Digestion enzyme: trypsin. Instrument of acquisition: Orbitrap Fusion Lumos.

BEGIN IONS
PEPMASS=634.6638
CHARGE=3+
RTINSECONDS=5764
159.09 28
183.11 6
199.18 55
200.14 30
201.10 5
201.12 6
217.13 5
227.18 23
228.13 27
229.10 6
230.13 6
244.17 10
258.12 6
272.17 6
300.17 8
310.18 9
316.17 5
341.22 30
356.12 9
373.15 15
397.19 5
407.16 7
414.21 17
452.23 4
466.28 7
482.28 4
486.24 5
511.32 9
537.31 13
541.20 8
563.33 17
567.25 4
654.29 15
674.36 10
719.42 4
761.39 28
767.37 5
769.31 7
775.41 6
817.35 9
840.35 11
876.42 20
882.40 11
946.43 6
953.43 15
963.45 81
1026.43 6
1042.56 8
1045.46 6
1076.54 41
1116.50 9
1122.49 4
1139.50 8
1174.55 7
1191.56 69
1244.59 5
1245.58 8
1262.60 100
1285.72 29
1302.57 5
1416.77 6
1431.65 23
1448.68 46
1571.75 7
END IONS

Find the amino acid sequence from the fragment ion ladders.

For precursor m/z 634.6638 and charge 3+: neutral mass 1900.970 Da.

y series, reading in from the C-terminus, initial value water plus a proton (19.018):
y2 310.18: +291.16 = a mass that would fit K + Y
y4 537.31: +227.13 = a mass that would fit A + R, or L/I + N, or Q + V
y5 674.36: +137.05 = H
y6 761.39: +87.03 = S
y7 876.42: +115.03 = D
y8 963.45: +87.03 = S
y9 1076.54: +113.09 = L/I
y10 1191.56: +115.02 = D
y11 1262.60: +71.04 = A
y12 1448.68: +186.08 = W
Remaining mass between the last y ion and MH+: 453.30 = an unassigned stretch

Starting from a proton (1.007), the b series reads from the N-terminus:
b2 227.18: +226.17 = a mass that would fit L/I + L/I
b3 341.22: +114.04 = N

b 341.22 plus y 1448.68 differs from the neutral mass plus two protons by 113.08 = L/I

Together the steps give [gap 226.17]NLWADLSDSH[gap 227.13][gap 291.16], with each open stretch written as its mass. Mass does not tell L from I, so L stands for either.

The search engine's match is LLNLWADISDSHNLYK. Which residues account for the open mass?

LL weighs 226.168, for the gap of 226.17.
NL weighs 227.127, for the gap of 227.13.
YK weighs 291.158, for the gap of 291.16.
Total: 1900.968 Da calculated, 1900.970 Da from the precursor.

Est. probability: 0.99
Fragment matches: imm(W) = 159.09, internal IS-18 = 183.11, a(2) = 199.18, internal LN-28 = 200.14, internal IS = 201.12, b(2) = 227.18, internal LN = 228.13, internal WA-28 = 230.13, internal WA = 258.12, internal LW-28 = 272.17, internal LW = 300.17, y(2) = 310.18, b(3) = 341.22, internal WAD = 373.15, internal NLW = 414.21, internal SHNL = 452.23, y(4) = 537.31, y(5) = 674.36, y(6) = 761.39, y(7) = 876.42, y(8)-17 = 946.43, y(8) = 963.45, y(9) = 1076.54, y(10)-17 = 1174.55, y(10) = 1191.56, y(11)-18 = 1244.59, y(11)-17 = 1245.58, y(11) = 1262.60, y(12)-17 = 1431.65, y(12) = 1448.68
Further peaks fit a co-eluting peptide: IGPFAMPDIIQHAPGLPK [z=3] - y(2) = 244.17, y(5) = 511.32, y(7) = 719.42, y(12) = 1285.72, y(13) = 1416.77